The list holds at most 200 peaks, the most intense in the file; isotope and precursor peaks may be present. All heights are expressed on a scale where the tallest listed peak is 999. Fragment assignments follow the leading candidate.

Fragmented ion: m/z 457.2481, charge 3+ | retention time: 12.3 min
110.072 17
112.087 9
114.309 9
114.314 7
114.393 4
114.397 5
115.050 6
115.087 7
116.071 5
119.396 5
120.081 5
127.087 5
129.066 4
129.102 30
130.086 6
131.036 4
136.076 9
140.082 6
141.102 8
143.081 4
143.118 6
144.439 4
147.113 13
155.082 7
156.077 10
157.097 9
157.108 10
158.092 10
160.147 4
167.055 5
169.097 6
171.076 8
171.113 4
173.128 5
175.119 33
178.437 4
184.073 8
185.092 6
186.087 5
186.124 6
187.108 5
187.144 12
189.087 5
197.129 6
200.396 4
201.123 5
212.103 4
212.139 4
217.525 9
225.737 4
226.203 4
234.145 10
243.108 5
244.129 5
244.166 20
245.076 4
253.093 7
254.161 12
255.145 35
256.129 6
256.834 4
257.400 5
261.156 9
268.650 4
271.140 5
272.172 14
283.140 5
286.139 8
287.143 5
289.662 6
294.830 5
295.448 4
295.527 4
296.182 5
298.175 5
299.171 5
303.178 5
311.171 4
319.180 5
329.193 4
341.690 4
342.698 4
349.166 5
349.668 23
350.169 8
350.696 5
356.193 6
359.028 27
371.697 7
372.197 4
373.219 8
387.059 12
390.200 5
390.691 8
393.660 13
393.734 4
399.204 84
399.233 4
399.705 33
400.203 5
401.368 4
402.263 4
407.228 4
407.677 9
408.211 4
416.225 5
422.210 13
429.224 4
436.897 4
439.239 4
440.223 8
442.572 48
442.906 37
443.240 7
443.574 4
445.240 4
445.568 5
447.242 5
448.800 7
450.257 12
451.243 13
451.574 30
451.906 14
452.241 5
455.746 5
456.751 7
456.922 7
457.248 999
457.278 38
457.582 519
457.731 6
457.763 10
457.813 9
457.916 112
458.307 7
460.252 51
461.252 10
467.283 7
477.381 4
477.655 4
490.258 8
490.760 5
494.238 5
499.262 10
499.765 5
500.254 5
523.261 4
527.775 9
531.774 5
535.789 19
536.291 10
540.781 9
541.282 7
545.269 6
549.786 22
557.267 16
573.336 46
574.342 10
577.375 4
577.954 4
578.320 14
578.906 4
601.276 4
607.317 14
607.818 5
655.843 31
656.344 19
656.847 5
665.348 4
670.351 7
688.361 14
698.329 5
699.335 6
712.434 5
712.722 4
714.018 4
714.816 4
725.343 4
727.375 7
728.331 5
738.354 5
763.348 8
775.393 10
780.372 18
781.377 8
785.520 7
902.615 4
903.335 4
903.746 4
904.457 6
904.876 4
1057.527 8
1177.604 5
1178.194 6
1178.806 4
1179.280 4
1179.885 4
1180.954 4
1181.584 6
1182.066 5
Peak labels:
| m/z | ion |
|---|---|
| 175.119 | y1 |
| 272.172 | y2 |
| 373.219 | y3 |
| 460.252 | y4 |
| 573.336 | y5 |
| 688.361 | y6 |
| 775.393 | y7 |
| 1057.527 | y10 |
| 607.317 | y11²⁺ |
| 157.108 | b2²⁺ |
| 467.283 | b4 |
| 234.145 | b4²⁺ |
| 298.175 | b5²⁺ |
| 341.690 | b6²⁺ |
| 399.204 | b7²⁺ |
| 499.262 | b9²⁺ |
| 549.786 | b10²⁺ |
| 158.092 | y1-NH3 |
| 254.161 | y2-H2O |
| 255.145 | y2-NH3 |
| 356.193 | y3-NH3 |
| 670.351 | y6-H2O |
| 296.182 | b2-NH3 |
| 450.257 | b4-NH3 |
| 578.320 | b5-NH3 |
| 289.662 | b5-NH3²⁺ |
| 665.348 | b6-NH3 |
| 780.372 | b7-NH3 |
| 390.200 | b7-H2O²⁺ |
| 390.691 | b7-NH3²⁺ |
| 490.258 | b9-H2O²⁺ |
| 540.781 | b10-H2O²⁺ |
| 1177.604 | b11-H2O |
| 451.243 | precursor-H2O³⁺ |
| 451.574 | precursor-NH3³⁺ |
| 457.248 | precursor³⁺ |
| 127.087 | internal-PG-CO |
| 155.082 | internal-PG |
| 171.076 | internal-ST-H2O |
| 173.128 | internal-IS-CO |
| 186.087 | internal-GQ |
| 189.087 | internal-ST |
| 201.123 | internal-IS |
| 283.140 | internal-PGQ |
| 286.139 | internal-STP |
| 439.239 | internal-RPGQ |
| 112.087 | R-NH3 immonium |
| 399.705 | b7²⁺ M+1 |
| 400.203 | b7²⁺ M+2 |
| 451.906 | precursor-NH3³⁺ M+1 |
| 452.241 | precursor-NH3³⁺ M+2 |
| 457.582 | precursor³⁺ M+1 |
| 461.252 | y4 M+1 |
| 490.760 | b9-H2O²⁺ M+1 |
| 499.765 | b9²⁺ M+1 |
| 541.282 | b10-H2O²⁺ M+1 |
| 574.342 | y5 M+1 |
| 607.818 | y11²⁺ M+1 |
| 781.377 | b7-NH3 M+1 |
Peptide call: RRPGQSDISTPR (confident)
Mods: none
Chemical formula: C55H96N22O19
Theoretical neutral mass: 1368.7222 Da
Precursor error: +0.2 ppm
Share of listed intensity explained: 66%
Bond coverage: 10 of 11
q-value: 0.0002
Protein: Chorismate synthase (A0A0F7SF34)
Taxon: Phaffia rhodozyma
Precursor neutral mass: 1368.722 Da

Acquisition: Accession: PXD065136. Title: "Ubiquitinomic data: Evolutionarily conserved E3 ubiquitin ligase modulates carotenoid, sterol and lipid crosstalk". Material from Phaffia rhodozyma was analysed. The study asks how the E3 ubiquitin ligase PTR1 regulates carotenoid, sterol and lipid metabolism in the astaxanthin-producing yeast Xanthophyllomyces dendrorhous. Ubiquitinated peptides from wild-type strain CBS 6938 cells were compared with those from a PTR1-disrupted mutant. Conditions of this sample: strain: CBS 6938; material: cells; time: 12 h culture; extract: K-ε-GG ubiquitin remnant peptide enrichment. Protease for the digest: trypsin. Recorded with HCD fragmentation (instrument: Q Exactive HF-X).